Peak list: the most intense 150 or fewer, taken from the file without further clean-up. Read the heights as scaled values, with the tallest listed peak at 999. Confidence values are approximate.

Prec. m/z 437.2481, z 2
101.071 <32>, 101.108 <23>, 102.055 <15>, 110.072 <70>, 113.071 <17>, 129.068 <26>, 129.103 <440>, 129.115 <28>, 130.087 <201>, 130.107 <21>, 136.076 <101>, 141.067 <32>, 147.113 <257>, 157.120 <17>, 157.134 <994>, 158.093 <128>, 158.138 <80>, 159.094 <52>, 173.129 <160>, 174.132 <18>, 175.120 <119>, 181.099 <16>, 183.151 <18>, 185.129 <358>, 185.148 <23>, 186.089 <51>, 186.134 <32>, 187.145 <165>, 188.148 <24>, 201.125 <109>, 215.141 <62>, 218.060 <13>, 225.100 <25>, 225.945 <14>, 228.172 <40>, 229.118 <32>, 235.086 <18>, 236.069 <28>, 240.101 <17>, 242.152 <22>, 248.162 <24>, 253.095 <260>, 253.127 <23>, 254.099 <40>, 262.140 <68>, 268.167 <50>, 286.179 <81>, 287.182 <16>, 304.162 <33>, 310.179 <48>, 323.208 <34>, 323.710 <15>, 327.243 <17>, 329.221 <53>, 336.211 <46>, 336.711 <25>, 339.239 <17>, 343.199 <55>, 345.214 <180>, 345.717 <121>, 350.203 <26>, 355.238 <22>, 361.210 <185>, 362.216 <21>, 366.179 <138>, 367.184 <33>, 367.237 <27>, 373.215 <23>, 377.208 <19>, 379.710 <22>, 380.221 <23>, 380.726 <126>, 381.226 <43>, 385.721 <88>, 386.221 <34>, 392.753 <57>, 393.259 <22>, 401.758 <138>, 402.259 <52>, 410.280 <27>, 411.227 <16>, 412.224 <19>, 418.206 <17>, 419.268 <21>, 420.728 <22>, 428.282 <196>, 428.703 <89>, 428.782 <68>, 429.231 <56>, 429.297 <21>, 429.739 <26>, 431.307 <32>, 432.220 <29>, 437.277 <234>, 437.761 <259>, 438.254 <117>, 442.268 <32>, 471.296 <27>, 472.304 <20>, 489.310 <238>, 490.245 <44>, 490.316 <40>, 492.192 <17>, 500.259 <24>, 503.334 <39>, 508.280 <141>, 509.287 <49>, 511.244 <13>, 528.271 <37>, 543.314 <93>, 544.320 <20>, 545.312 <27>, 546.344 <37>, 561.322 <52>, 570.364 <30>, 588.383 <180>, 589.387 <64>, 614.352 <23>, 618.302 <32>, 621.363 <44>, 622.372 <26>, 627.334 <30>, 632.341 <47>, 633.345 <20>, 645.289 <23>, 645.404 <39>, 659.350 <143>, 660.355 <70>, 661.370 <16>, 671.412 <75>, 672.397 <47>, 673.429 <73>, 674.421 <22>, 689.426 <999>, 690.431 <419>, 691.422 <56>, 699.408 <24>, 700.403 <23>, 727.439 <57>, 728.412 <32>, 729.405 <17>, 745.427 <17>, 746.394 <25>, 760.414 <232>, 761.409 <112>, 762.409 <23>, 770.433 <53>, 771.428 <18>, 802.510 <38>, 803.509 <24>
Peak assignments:
y1 +R: 175.120
y2 +E: 304.162
y3 +Q: 432.220
y4 +L: 545.312
y5 +S: 632.341
b2 +LA: 185.129
b3 +G: 242.152
b5 +SL: 442.268
y1-NH3: 158.093
a2: 157.134
imm Q: 101.071
imm E: 102.055
imm R: 129.115
a2 13C: 158.138
b2 13C: 186.134
y5 13C: 633.345
Peptide: LAGSLQER, probability 98%
Mods: none; Elemental formula: C36H64N12O13; Theoretical neutral mass: 872.4716 Da; Explained intensity: 17%; Bond coverage: 6 of 7; Neutral mass: 872.482 Da; Order not fixed by the main ion series: L1-A2
Probable second peptide in the scan: DHIPTYK, charge 2, m/z 437.23; its peaks: y1 147.113, b2 253.095, y2 310.179, b3 366.179, y3 411.227, y4 508.280, y5 621.363

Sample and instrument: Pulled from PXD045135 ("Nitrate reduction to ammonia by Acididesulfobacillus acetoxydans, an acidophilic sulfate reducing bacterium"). Sample source (organism): Acididesulfobacillus acetoxydans. Sample details: strain: DSM 29876; material: cells; medium: anoxic basal medium with glycerol and yeast extract; time: mid-exponential phase; treatment: nitrate as electron acceptor (20 mM nitrate). The proteins were cleaved with trypsin. Mass spectrometer Orbitrap Exploris 480, fragmentation HCD.